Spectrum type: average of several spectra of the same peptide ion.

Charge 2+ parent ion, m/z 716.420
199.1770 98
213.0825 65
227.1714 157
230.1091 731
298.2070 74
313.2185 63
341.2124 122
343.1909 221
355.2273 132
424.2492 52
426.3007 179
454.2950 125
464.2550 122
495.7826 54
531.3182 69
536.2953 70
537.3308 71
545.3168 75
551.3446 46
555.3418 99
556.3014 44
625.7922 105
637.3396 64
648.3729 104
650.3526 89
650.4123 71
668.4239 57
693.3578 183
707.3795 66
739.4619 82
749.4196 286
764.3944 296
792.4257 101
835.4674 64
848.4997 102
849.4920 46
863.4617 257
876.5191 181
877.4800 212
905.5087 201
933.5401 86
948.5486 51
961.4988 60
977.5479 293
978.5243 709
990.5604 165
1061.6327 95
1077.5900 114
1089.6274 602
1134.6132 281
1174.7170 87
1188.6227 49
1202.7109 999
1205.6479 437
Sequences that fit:
1. LLAGVTIAHGGVLPN 99%
Molecular formula: C65H110N18O18 | Theoretical neutral mass: 1430.8245 Da | Matched intensity: 76% | Residues the ladder does not order: P14-N15
Marked peaks:
199.1770 98 a2
213.0825 65 y2-NH3
227.1714 157 b2
230.1091 731 y2
298.2070 74 b3
313.2185 63 ?
341.2124 122 LAGV internal
343.1909 221 y3
355.2273 132 b4
424.2492 52 y4-H2O
426.3007 179 a5
454.2950 125 b5
464.2550 122 ?
495.7826 54 b11 2+
531.3182 69 ?
536.2953 70 ?
537.3308 71 b6-H2O
545.3168 75 b12 2+
551.3446 46 ?
555.3418 99 b6
556.3014 44 y6
625.7922 105 ?
637.3396 64 ?
648.3729 104 ?
650.3526 89 ?
650.4123 71 b7-H2O
668.4239 57 b7
693.3578 183 y7
707.3795 66 ?
739.4619 82 b8
749.4196 286 ?
764.3944 296 y8
792.4257 101 ?
835.4674 64 ?
848.4997 102 ?
849.4920 46 ?
863.4617 257 ?
876.5191 181 b9
877.4800 212 y9
905.5087 201 ?
933.5401 86 b10
948.5486 51 ?
961.4988 60 y10-NH3
977.5479 293 ?
978.5243 709 y10
990.5604 165 b11
1061.6327 95 a12
1077.5900 114 y11
1089.6274 602 b12
1134.6132 281 y12
1174.7170 87 a13
1188.6227 49 y13-NH3
1202.7109 999 b13
1205.6479 437 y13

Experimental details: The biological material was derived from Zea mays. The fragments were produced by CID.